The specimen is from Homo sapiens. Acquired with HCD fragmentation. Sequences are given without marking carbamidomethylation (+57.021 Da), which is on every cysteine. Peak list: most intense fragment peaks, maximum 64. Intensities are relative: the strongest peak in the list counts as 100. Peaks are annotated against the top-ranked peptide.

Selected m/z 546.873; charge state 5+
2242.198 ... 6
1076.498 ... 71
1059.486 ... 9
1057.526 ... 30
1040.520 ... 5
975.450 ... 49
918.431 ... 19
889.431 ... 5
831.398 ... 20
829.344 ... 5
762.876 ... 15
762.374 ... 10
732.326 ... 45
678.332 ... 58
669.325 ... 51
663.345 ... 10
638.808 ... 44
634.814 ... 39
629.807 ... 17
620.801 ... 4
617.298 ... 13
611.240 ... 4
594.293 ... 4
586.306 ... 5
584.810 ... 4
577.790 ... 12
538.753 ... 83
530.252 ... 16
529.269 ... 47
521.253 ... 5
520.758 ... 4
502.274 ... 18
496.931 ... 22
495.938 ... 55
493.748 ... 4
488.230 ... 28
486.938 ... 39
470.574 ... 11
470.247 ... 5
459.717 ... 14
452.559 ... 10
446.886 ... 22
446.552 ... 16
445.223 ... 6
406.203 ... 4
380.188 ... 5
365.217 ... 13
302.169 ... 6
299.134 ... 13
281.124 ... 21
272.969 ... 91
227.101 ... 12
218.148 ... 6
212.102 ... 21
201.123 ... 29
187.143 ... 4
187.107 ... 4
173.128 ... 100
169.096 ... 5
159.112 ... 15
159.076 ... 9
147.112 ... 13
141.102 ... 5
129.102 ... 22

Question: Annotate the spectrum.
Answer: y1 147.112 | y2 218.148 | y3 365.217 | y4 502.274 | y5 617.298 | y6 732.326 | y7 831.398 | y8 918.431 | y8++ 459.717 | y9 975.450 | y9++ 488.230 | y10 1076.498 | y10++ 538.753 | y12++ 638.808 | y24^5 521.253 | b3 406.203 | b5 663.345 | b7 889.431 | b7++ 445.223 | b8++ 493.748 | b9 1057.526 | b9++ 529.269 | b10++ 577.790 | b11++ 634.814 | b12++ 678.332 | b12+++ 452.559 | y1-H2O 129.102 | y2-NH3 201.123 | y10-NH3 1059.486 | y12-H2O++ 629.807 | b9-NH3++ 520.758 | b12-H2O++ 669.325 | b14-H2O++ 762.374 | b14-NH3++ 762.876 | PA-CO internal 141.102 | TG internal 159.076 | SV-CO internal 159.112 | PA internal 169.096 | SV internal 187.107 | PN internal 212.102 | EP internal 227.101 | PNS-H2O internal 281.124 | PNS internal 299.134 | SIT internal 302.169 | PAPN internal 380.188

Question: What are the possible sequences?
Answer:
  KNYKEPEPAPNSVSITGSVDDHFAK (prob. 99%)